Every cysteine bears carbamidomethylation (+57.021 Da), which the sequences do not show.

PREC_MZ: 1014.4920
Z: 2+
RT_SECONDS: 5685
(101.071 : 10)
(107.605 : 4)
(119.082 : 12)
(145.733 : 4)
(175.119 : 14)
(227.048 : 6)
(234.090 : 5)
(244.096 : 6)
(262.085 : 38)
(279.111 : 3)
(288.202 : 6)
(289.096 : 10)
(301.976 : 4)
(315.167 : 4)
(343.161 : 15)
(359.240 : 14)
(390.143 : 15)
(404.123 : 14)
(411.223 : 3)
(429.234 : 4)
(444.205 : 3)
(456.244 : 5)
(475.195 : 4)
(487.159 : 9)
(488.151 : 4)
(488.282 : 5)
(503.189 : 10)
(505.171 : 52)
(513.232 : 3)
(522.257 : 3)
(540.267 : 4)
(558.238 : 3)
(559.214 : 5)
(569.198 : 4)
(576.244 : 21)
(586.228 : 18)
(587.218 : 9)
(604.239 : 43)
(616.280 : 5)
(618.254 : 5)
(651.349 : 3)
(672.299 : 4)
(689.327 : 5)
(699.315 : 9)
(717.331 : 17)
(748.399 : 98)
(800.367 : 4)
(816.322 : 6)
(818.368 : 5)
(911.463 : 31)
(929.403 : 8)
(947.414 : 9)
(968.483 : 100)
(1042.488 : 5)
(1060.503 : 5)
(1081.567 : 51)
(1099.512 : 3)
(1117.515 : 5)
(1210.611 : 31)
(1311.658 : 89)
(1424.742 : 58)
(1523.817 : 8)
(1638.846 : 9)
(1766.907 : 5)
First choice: TCQDVITELGYPYEAIR
Estimated confidence: confident
PTMs: only the fixed ones; Chemical formula: C89H138N22O30S; Matched intensity: 90%; Bond coverage: 15 of 16; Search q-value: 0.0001; Observed mass: 2026.969 Da; Order taken from the database: T1-C2
Interpreted peaks:
y1	175.119
y2	288.202
y3	359.240
y4	488.282
y5	651.349
y6	748.399
y7	911.463
y8	968.483
y9	1081.567
y10	1210.611
y11	1311.658
y12	1424.742
y13	1523.817
y14	1638.846
y15	1766.907
b2	262.085
b3	390.143
b4	505.171
b5	604.239
b6	717.331
b7	818.368
b8	947.414
b9	1060.503
b10	1117.515
b4-H2O	487.159
b5-H2O	586.228
b5-NH3	587.218
b6-H2O	699.315
b7-H2O	800.367
b8-H2O	929.403
b9-H2O	1042.488
b10-H2O	1099.512
a2	234.090
a5	576.244
a6	689.327
int(CQ)	289.096
int(QDV)	343.161
int(CQD)	404.123
int(DVIT)	429.234
int(QDVI)	456.244
int(CQDV)	503.189
imm Q	101.071

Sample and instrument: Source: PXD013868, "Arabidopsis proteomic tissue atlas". The sample was obtained from Arabidopsis thaliana. Experimental condition: strain: Columbia-0; genotype: wild type. Enzyme: trypsin. Spectra from Q Exactive HF, fragmentation method HCD.